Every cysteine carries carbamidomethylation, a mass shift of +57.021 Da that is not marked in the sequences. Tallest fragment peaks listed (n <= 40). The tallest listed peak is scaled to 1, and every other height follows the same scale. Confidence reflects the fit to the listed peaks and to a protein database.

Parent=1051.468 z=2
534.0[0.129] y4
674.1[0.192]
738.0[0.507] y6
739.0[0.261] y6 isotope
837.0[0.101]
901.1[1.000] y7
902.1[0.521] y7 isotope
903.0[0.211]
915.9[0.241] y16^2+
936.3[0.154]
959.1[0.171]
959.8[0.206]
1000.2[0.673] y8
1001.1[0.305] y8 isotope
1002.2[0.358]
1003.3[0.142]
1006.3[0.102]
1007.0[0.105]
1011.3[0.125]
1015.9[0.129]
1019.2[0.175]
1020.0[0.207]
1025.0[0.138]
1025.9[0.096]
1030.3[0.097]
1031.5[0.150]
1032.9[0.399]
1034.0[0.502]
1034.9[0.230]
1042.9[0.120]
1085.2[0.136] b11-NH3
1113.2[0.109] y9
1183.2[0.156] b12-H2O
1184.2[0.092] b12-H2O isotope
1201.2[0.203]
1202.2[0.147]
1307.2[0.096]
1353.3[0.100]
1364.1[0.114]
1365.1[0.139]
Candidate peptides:
- IASSNGNDETIVYGM(ox)AQCR [probable]
Monoisotopic mass: 2100.9205 Da
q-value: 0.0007
Observed mass: 2100.921 Da
Peptide ends: one end was not made by the enzyme
Stretches of unproven order: I1-S3, S4-T10, G14-M15, A16-R19

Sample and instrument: The protease here was trypsin. Fragmentation = CID. Fragment tolerance: 0.5 m/z.